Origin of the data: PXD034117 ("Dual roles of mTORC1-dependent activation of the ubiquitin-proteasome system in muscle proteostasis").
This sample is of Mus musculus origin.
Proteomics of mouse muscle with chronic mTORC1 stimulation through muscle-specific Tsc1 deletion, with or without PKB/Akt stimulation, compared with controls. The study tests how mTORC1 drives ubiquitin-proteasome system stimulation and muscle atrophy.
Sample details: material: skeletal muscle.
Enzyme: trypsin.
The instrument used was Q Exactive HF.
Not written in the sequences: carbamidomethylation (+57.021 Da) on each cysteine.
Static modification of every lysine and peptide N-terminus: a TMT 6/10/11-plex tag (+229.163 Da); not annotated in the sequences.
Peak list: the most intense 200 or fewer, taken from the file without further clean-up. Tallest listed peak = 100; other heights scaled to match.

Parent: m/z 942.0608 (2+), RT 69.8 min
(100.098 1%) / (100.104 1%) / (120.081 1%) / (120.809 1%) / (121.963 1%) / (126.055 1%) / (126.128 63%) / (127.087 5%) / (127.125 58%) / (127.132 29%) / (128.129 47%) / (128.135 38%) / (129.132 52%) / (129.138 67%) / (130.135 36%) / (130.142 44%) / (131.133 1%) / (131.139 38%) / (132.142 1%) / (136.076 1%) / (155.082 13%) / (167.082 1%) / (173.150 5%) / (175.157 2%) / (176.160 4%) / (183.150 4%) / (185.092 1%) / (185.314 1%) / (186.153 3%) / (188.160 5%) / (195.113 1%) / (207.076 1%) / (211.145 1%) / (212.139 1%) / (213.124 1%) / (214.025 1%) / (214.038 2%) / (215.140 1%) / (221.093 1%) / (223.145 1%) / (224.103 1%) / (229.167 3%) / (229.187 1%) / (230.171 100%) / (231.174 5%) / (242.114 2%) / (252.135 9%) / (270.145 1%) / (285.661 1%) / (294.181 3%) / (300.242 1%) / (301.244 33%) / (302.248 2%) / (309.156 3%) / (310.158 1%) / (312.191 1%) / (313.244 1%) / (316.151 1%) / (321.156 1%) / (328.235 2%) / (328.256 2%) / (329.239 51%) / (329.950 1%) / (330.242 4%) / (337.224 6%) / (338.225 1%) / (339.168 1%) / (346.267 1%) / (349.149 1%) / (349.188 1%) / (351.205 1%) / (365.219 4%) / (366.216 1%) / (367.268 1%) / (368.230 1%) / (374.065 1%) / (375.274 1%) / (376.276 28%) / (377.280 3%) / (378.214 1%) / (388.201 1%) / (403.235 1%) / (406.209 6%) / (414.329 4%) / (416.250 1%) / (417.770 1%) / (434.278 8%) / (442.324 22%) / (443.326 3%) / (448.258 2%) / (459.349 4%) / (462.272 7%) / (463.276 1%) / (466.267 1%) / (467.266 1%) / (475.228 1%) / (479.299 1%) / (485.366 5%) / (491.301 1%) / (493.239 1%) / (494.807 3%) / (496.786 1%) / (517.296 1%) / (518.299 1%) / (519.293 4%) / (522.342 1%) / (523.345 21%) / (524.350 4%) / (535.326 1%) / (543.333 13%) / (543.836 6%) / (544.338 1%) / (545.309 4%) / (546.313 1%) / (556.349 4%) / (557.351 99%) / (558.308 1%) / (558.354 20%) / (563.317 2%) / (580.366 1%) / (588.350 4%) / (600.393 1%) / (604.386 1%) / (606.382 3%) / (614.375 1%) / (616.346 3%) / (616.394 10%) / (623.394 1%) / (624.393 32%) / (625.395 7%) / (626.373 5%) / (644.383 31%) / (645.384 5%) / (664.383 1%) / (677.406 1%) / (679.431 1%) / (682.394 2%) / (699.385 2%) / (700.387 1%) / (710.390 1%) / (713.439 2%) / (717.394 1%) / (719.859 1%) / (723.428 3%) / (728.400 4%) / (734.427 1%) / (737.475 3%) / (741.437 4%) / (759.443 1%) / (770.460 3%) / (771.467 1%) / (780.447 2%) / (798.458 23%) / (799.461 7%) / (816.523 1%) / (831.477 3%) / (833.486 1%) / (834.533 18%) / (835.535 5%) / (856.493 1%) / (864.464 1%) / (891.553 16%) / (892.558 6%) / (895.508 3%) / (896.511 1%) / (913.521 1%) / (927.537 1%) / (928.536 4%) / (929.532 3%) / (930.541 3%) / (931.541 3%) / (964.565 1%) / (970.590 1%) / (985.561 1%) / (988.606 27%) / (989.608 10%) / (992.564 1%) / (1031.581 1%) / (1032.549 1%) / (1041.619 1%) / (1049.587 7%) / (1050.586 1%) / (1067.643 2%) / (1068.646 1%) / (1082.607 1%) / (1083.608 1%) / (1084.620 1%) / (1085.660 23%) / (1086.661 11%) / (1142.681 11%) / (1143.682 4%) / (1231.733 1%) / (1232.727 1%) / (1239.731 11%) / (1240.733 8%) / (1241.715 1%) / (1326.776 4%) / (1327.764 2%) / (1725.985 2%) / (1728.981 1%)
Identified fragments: 376.276 y1 +K, 523.345 y2 +F, 624.393 y3 +T, 737.475 y4 +I, 834.533 y5 +P, 891.553 y6 +G, 988.606 y7 +P, 494.807 y7++, 1085.660 y8 +P, 543.333 y8++, 1142.681 y9 +G, 1239.731 y10 +P, 1326.776 y11 +S, 329.239 b1 +V, 442.324 b2 +L, 557.351 b3 +D, 644.383 b4 +S, 741.437 b5 +P, 798.458 b6 +G, 895.508 b7 +P, 992.564 b8 +P, 1049.587 b9 +G, 606.382 y3-H2O, 816.523 y5-H2O, 970.590 y7-H2O, 1067.643 y8-H2O, 626.373 b4-H2O, 723.428 b5-H2O, 780.447 b6-H2O, 1031.581 b9-H2O, 1241.715 b11-H2O, 301.244 a1, 414.329 a2, 713.439 a5, 770.460 a6, 964.565 a8, 127.087 internal-PG-CO, 155.082 internal-PG, 167.082 internal-SP-H2O, 183.150 internal-PI-CO, 185.092 internal-SP, 195.113 internal-PP, 211.145 internal-PI, 215.140 internal-IT, 224.103 internal-SPG-H2O, 242.114 internal-SPG, 252.135 internal-PGP, 294.181 internal-PIT-H2O, 309.156 internal-GPPG, 312.191 internal-PIT, 316.151 internal-LDS, 339.168 internal-SPGP, 349.188 internal-PGPP, 365.219 internal-PGPI, 406.209 internal-PGPPG, 462.272 internal-PPGPI, 466.267 internal-PGPIT, 563.317 internal-PPGPIT, 120.081 imm. F, 230.171 cleaved tag, 126.128 tag reporter, 127.125 tag reporter, 127.132 tag reporter, 128.129 tag reporter, 128.135 tag reporter, 129.132 tag reporter, 129.138 tag reporter, 130.135 tag reporter, 130.142 tag reporter, 131.133 tag reporter, 131.139 tag reporter, 132.142 tag reporter isotope, 231.174 cleaved tag isotope, 302.248 a1 isotope, 310.158 internal-GPPG isotope, 330.242 b1 isotope, 377.280 y1 isotope, 443.326 b2 isotope, 463.276 internal-PPGPI isotope, 524.350 y2 isotope, 543.836 y8++ isotope, 544.338 y8++ 2nd isotope, 558.354 b3 isotope, 625.395 y3 isotope, 645.384 b4 isotope, 771.467 a6 isotope, 799.461 b6 isotope, 835.535 y5 isotope, 892.558 y6 isotope, 896.511 b7 isotope, 989.608 y7 isotope, 1050.586 b9 isotope, 1068.646 y8-H2O isotope, 1086.661 y8 isotope, 1143.682 y9 isotope, 1240.733 y10 isotope
Possible sequences:
- VLDSPGPPGPITFK (prob. 99%)
Mods: only the fixed ones; Molecular formula: C83[13C]8H145N17[15N]2O23; Mass error: +5.3 ppm; Matched intensity: 88%; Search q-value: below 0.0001; Taxon: Mus musculus; Order taken from the database: none